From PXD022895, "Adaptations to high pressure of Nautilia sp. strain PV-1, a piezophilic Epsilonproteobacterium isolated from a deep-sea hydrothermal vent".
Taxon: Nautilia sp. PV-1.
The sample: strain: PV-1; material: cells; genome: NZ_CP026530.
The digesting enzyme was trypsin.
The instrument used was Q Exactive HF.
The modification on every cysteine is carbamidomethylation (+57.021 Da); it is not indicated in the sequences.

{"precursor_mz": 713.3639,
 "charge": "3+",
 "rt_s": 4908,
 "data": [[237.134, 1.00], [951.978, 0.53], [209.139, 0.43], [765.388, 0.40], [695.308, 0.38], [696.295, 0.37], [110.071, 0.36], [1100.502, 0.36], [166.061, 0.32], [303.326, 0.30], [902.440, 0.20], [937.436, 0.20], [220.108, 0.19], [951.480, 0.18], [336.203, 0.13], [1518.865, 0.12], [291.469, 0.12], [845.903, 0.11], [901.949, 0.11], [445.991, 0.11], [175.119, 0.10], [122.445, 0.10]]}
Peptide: VHVLTHTLHYGN(deam)GVFEGTR 90%
Formula: C96H144N28O28
Error: -0.3 ppm
Observed mass: 2137.070 Da
Stretches of unproven order: V1-H2, L4-H9, G11-N12, G13-T18
Marked peaks: b2 = 237.134, a2 = 209.139, y7 = 765.388, imm H = 110.071, y10 = 1100.502, y9 = 937.436, y17++ = 951.480, b3 = 336.203, y16++ = 901.949, y1 = 175.119